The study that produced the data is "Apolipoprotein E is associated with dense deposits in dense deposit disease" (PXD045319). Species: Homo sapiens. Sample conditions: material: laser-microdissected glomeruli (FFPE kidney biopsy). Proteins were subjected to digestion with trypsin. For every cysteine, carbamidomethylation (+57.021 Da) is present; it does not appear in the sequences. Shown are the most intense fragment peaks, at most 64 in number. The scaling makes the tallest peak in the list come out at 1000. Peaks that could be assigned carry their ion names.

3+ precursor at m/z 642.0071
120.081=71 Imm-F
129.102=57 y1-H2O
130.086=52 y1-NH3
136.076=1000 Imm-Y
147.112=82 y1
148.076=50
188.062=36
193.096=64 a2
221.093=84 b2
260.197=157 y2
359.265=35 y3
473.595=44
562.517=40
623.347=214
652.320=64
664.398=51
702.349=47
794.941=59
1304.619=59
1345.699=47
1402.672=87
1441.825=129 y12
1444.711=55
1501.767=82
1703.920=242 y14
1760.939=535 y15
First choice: YGN(+0.98)FDILRDELEVVLK [40%]